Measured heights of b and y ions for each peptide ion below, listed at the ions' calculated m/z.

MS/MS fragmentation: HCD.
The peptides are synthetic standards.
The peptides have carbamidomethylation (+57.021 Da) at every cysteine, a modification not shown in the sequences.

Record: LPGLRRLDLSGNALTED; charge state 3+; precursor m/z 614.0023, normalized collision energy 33
134.045 [0.160] (y1)
211.144 [0.010] (b2)
263.087 [0.090] (y2)
268.166 [0.020] (b3)
364.135 [0.100] (y3)
461.285 [0.150] (b8^2)
589.854 [0.040] (b11^2)
646.875 [0.440] (b12^2)
682.394 [1.000] (b13^2)
738.936 [0.680] (b14^2)
789.460 [0.310] (b15^2)
853.981 [0.120] (b16^2)
921.563 [0.010] (b8)

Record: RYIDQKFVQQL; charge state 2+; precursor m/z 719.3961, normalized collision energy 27
260.160 [0.400] (y2)
388.219 [0.400] (y3)
548.283 [1.000] (b4)
589.819 [0.400] (b9^2)
653.849 [1.000] (b10^2)
676.341 [0.400] (b5)
804.436 [0.600] (b6)
890.509 [0.400] (y7)
951.505 [0.400] (b7)
1050.573 [1.000] (b8)
1178.632 [0.600] (b9)

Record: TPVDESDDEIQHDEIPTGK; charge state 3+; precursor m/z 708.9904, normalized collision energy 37
147.113 [0.220] (y1)
199.108 [0.340] (b2)
204.134 [0.400] (y2)
298.176 [0.070] (b3)
305.182 [0.180] (y3)
402.235 [1.000] (y4)
413.203 [0.090] (b4)
448.727 [0.090] (y8^2)
515.319 [0.080] (y5)
644.361 [0.050] (y6)
691.333 [0.040] (y12^2)
741.305 [0.050] (b13^2)
759.388 [0.100] (y7)
792.363 [0.060] (y14^2)
805.826 [0.070] (b14^2)
859.332 [0.060] (b8)
896.447 [0.150] (y8)
914.398 [0.050] (y16^2)
988.374 [0.040] (b9)
1024.506 [0.050] (y9)

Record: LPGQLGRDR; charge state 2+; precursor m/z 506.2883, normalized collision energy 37
175.119 [0.360] (y1)
211.144 [0.040] (b2)
268.166 [0.010] (b3)
290.146 [0.030] (y2)
308.680 [0.010] (y5^2)
372.709 [0.020] (y6^2)
396.224 [0.050] (b4)
401.220 [0.090] (y7^2)
449.746 [1.000] (y8^2)
503.268 [0.030] (y4)
616.353 [0.020] (y5)
722.431 [0.020] (b7)
801.433 [0.050] (y7)
837.458 [0.110] (b8)
898.485 [0.020] (y8)

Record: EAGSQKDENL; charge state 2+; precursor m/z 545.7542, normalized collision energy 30
132.102 [0.620] (y1)
201.087 [0.460] (b2)
246.145 [0.260] (y2)
258.108 [0.160] (b3)
601.294 [0.160] (b6)
618.309 [0.420] (y5)
716.321 [0.170] (b7)
833.400 [0.260] (y7)
845.364 [0.250] (b8)
890.421 [1.000] (y8)
959.406 [0.260] (b9)

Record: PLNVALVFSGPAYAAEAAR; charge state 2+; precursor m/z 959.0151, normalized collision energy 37
175.119 [0.180] (y1)
211.144 [0.370] (b2)
317.193 [0.110] (y3)
325.187 [0.980] (b3)
424.255 [0.400] (b4)
446.236 [0.030] (y4)
495.293 [0.310] (b5)
588.310 [0.080] (y6)
608.377 [0.140] (b6)
707.445 [0.030] (b7)
751.373 [0.040] (y7)
919.463 [0.200] (y9)
976.485 [0.450] (y10)
1063.517 [0.510] (y11)
1210.585 [1.000] (y12)
1309.654 [0.600] (y13)
1422.738 [0.470] (y14)
1493.775 [0.450] (y15)
1592.843 [0.090] (y16)
1706.886 [0.050] (y17)

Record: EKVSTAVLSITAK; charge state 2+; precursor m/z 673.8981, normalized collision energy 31
147.113 [0.110] (y1)
218.150 [0.080] (y2)
258.145 [0.230] (b2)
319.198 [0.240] (y3)
357.213 [0.520] (b3)
432.282 [0.090] (y4)
444.245 [0.060] (b4)
519.314 [0.210] (y5)
609.377 [0.100] (y12^2)
632.398 [0.290] (y6)
715.398 [0.030] (b7)
731.466 [0.260] (y7)
802.503 [0.310] (y8)
828.483 [0.020] (b8)
903.551 [0.290] (y9)
990.583 [1.000] (y10)
1028.599 [0.020] (b10)
1089.651 [0.630] (y11)

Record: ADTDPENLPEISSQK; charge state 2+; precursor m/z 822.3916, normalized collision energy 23
147.113 [0.030] (y1)
187.071 [0.090] (b2)
275.171 [0.010] (y2)
288.119 [0.030] (b3)
362.203 [0.060] (y3)
403.146 [0.250] (b4)
449.235 [0.240] (y4)
500.199 [0.030] (b5)
562.320 [0.050] (y5)
621.322 [1.000] (y11^2)
629.241 [0.040] (b6)
678.836 [0.120] (y12^2)
691.362 [0.020] (y6)
729.360 [0.120] (y13^2)
743.284 [0.080] (b7)
786.873 [0.010] (y14^2)
788.415 [0.870] (y7)
856.368 [0.420] (b8)
901.499 [0.180] (y8)
1015.542 [0.120] (y9)
1082.464 [0.040] (b10)
1144.584 [0.050] (y10)
1195.548 [0.070] (b11)
1241.637 [0.510] (y11)
1282.580 [0.020] (b12)
1356.664 [0.060] (y12)

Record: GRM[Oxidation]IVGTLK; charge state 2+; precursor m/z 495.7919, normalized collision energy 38
147.113 [1.000] (y1)
214.130 [0.100] (b2)
260.197 [0.320] (y2)
287.163 [0.020] (b5^2)
361.165 [0.050] (b3)
361.245 [0.040] (y3)
418.266 [0.130] (y4)
474.249 [0.150] (b4)
517.334 [0.070] (y5)
573.318 [0.110] (b5)
630.339 [0.200] (b6)
731.387 [0.320] (b7)
844.471 [0.060] (b8)

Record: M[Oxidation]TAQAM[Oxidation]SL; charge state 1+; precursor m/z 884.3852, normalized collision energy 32
249.090 [1.000] (b2)
320.127 [0.410] (b3)
366.169 [0.340] (y3)
437.206 [0.220] (y4)
448.186 [0.540] (b4)
519.223 [0.450] (b5)
565.265 [0.120] (y5)
666.259 [0.100] (b6)

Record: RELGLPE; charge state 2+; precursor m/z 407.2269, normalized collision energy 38
148.060 [0.050] (y1)
245.113 [1.000] (y2)
286.151 [0.060] (b2)
399.235 [0.040] (b3)
456.257 [0.670] (b4)
569.341 [0.330] (b5)

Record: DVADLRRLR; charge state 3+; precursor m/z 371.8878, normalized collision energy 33
175.119 [0.230] (y1)
215.103 [0.126] (b2)
222.656 [0.034] (y3^2)
286.140 [0.023] (b3)
288.203 [0.103] (y2)
300.706 [0.023] (y4^2)
357.248 [1.000] (y5^2)
413.730 [0.023] (b7^2)
414.762 [0.126] (y6^2)
444.304 [0.046] (y3)
450.280 [0.712] (y7^2)
499.815 [0.046] (y8^2)

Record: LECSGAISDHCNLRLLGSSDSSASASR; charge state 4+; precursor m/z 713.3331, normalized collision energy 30
175.119 [0.189] (y1)
243.134 [0.919] (b2)
262.151 [0.027] (y2)
333.188 [0.054] (y3)
403.165 [0.162] (b3)
420.220 [0.324] (y4)
491.257 [0.243] (y5)
578.289 [0.189] (y6)
618.255 [0.027] (b6)
639.978 [0.108] (y18^3)
665.321 [0.378] (y7)
678.320 [0.108] (y19^3)
697.355 [0.081] (y14^2)
707.331 [0.216] (y20^3)
731.339 [0.027] (b7)
745.026 [0.162] (y21^3)
753.897 [0.027] (y15^2)
768.705 [0.108] (y22^3)
780.348 [0.027] (y8)
787.712 [0.297] (y23^3)
810.919 [0.108] (y16^2)
816.723 [0.567] (y24^3)
870.066 [1.000] (y25^3)
890.934 [0.270] (y17^2)
913.080 [0.216] (y26^3)
959.463 [0.351] (y18^2)
1011.434 [0.189] (y11)
1016.977 [0.135] (y19^2)
1060.493 [0.567] (y20^2)
1117.035 [0.108] (y21^2)
1181.064 [0.108] (y23^2)
1224.580 [0.054] (y24^2)

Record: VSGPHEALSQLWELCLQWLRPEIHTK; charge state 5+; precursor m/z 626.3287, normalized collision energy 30
147.113 [0.110] (y1)
187.108 [0.110] (b2)
244.129 [0.020] (b3)
248.160 [0.160] (y2)
385.219 [0.130] (y3)
396.206 [0.040] (b8^2)
497.296 [0.080] (y8^2)
498.303 [0.110] (y4)
503.751 [0.180] (b10^2)
527.617 [0.070] (y12^3)
560.293 [0.190] (b11^2)
565.312 [0.030] (y13^3)
590.335 [0.290] (y9^2)
608.326 [0.080] (y14^3)
627.346 [0.980] (y5)
653.333 [0.130] (b12^2)
654.365 [0.410] (y10^2)
670.352 [0.030] (y15^3)
678.321 [0.100] (b7)
710.907 [0.410] (y11^2)
717.854 [0.200] (b13^2)
724.399 [0.160] (y6)
774.396 [0.040] (b14^2)
790.922 [0.940] (y12^2)
791.405 [1.000] (b8)
847.464 [0.760] (y13^2)
878.437 [0.130] (b9)
880.500 [0.040] (y7)
911.985 [0.720] (y14^2)
1005.025 [0.210] (y15^2)
1006.495 [0.490] (b10)
1119.579 [0.280] (b11)
1179.663 [0.040] (y9)